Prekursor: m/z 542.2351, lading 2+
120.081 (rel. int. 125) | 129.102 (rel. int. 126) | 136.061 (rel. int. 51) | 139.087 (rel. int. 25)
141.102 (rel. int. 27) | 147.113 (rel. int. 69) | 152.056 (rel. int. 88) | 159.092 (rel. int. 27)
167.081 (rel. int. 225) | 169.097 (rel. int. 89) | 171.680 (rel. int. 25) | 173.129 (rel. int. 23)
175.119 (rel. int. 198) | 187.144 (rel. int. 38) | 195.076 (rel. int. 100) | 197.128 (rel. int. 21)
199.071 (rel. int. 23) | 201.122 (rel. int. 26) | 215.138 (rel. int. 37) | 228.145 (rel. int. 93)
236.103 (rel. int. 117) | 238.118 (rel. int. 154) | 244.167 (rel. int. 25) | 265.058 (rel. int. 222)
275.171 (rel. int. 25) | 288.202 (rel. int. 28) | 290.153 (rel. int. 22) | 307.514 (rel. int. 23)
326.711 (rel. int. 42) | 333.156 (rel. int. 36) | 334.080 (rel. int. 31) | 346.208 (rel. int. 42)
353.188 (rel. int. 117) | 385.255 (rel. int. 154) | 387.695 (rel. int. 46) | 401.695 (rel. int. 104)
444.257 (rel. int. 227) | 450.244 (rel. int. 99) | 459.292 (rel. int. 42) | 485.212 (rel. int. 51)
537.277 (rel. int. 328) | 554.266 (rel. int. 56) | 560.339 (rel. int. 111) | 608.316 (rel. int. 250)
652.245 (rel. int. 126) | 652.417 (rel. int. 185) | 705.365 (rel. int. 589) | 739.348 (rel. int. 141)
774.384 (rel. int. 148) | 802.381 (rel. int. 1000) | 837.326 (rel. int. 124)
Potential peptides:
1) S[Phospho]PS[Phospho]PAVPLR 99%
Chemical formula: C41H72N12O18P2 | Mass error: -0.6 ppm | Share of listed intensity explained: 36% | Cleavages seen: 5 of 8 | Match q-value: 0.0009 | Protein: Nuclear factor related to kappa-B-binding protein (NFRKB, Q6P4R8) | Residues: 226-234 | Species: Homo sapiens
Marked peaks:
120.081 (rel. int. 125) [n/a] | 129.102 (rel. int. 126) [n/a] | 136.061 (rel. int. 51) [n/a] | 139.087 (rel. int. 25) [n/a]
141.102 (rel. int. 27) [n/a] | 147.113 (rel. int. 69) [n/a] | 152.056 (rel. int. 88) [n/a] | 159.092 (rel. int. 27) [n/a]
167.081 (rel. int. 225) [b2-98] | 169.097 (rel. int. 89) [n/a] | 171.680 (rel. int. 25) [n/a] | 173.129 (rel. int. 23) [n/a]
175.119 (rel. int. 198) [y1] | 187.144 (rel. int. 38) [n/a] | 195.076 (rel. int. 100) [n/a] | 197.128 (rel. int. 21) [n/a]
199.071 (rel. int. 23) [n/a] | 201.122 (rel. int. 26) [n/a] | 215.138 (rel. int. 37) [n/a] | 228.145 (rel. int. 93) [n/a]
236.103 (rel. int. 117) [n/a] | 238.118 (rel. int. 154) [n/a] | 244.167 (rel. int. 25) [n/a] | 265.058 (rel. int. 222) [b2]
275.171 (rel. int. 25) [n/a] | 288.202 (rel. int. 28) [y2] | 290.153 (rel. int. 22) [n/a] | 307.514 (rel. int. 23) [n/a]
326.711 (rel. int. 42) [y6^2] | 333.156 (rel. int. 36) [n/a] | 334.080 (rel. int. 31) [b3-98] | 346.208 (rel. int. 42) [n/a]
353.188 (rel. int. 117) [n/a] | 385.255 (rel. int. 154) [y3] | 387.695 (rel. int. 46) [n/a] | 401.695 (rel. int. 104) [y7-17^2]
444.257 (rel. int. 227) [n/a] | 450.244 (rel. int. 99) [n/a] | 459.292 (rel. int. 42) [n/a] | 485.212 (rel. int. 51) [n/a]
537.277 (rel. int. 328) [n/a] | 554.266 (rel. int. 56) [n/a] | 560.339 (rel. int. 111) [n/a] | 608.316 (rel. int. 250) [n/a]
652.245 (rel. int. 126) [n/a] | 652.417 (rel. int. 185) [y6] | 705.365 (rel. int. 589) [n/a] | 739.348 (rel. int. 141) [n/a]
774.384 (rel. int. 148) [n/a] | 802.381 (rel. int. 1000) [y7-17] | 837.326 (rel. int. 124) [n/a]

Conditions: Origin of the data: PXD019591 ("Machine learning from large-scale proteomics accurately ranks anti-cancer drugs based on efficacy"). The sample was prepared from Homo sapiens. Experimental condition: material: cancer cell line. The proteins underwent trypsin digestion. Recorded on Q Exactive Plus.